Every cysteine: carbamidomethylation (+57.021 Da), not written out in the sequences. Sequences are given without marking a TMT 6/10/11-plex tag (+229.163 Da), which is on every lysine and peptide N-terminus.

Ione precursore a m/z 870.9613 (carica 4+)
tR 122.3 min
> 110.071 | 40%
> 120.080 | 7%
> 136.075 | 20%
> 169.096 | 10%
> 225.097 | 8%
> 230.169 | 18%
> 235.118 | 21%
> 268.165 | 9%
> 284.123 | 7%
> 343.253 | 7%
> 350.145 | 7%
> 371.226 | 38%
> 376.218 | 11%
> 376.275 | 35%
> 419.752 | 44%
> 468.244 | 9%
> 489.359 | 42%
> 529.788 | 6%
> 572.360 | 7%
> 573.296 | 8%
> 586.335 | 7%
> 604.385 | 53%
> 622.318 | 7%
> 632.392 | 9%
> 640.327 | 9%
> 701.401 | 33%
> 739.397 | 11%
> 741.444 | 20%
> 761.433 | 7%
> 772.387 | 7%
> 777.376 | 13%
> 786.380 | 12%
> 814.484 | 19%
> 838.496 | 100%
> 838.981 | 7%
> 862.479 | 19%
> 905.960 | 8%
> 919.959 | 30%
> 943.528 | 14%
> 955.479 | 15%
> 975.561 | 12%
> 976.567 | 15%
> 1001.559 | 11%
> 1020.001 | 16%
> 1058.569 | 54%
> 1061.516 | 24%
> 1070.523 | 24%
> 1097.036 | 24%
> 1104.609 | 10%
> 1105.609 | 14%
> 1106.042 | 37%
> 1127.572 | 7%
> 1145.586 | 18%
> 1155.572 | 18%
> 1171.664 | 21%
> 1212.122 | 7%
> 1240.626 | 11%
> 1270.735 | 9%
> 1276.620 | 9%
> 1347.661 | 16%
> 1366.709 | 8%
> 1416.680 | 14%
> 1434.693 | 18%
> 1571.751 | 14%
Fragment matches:
376.275: y1 +K
489.359: y2 +I
604.385: y3 +D
741.444: y4 +H
371.226: y4^2
838.496: y5 +P
419.752: y5^2
1001.559: y6 +Y
529.788: y7^2 +G
1171.664: y8 +I
586.335: y8^2
1270.735: y9 +V
343.253: b1 +L
572.360: b4 +GTA
701.401: b5 +E
814.484: b6 +I
943.528: b7 +E
1145.586: b9 +DS
1276.620: b10 +M
1347.661: b11 +A
1434.693: b12 +S
1571.751: b13 +H
786.380: b13^2
919.959: b16^2 +PAV
955.479: b17^2 +A
1020.001: b18^2 +E
1070.523: b19^2 +T
1106.042: b20^2 +A
1155.572: b21^2 +V
1212.122: b22^2 +I
1240.626: b23^2 +G
862.479: y14-H2O^2
1127.572: b9-H2O
1416.680: b12-H2O
777.376: b13-H2O^2
1061.516: b19-H2O^2
1097.036: b20-H2O^2
169.096: int PA
225.097: int SH
235.118: int HP
268.165: int PAV
350.145: int PHD
468.244: int PAVAE
110.071: imm H
136.075: imm Y
230.169: tag ion
Candidates, best first:
  LGTAEIEDSMASHPAVAETAVIGYPHDIK, probability 99%
Modifications: only the fixed ones | Calculated monoisotopic mass: 3479.8012 Da | Precursor error: +4.3 ppm | Intensity explained: 82% | Bond coverage: 23 of 28 | Source protein: Acetyl-coenzyme A synthetase (ACSS1, A0ABI7VY41) | Position in protein: 623-651 | Taxon: Felis catus | Residues the ladder does not order: G2-A4, D8-S9, P14-V16

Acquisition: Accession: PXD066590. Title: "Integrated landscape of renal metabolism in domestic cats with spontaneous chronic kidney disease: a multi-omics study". The sample was prepared from Felis catus. Experimental condition: material: kidney cortex. Peptides were produced with trypsin as the protease. Instrument | Orbitrap Fusion Lumos.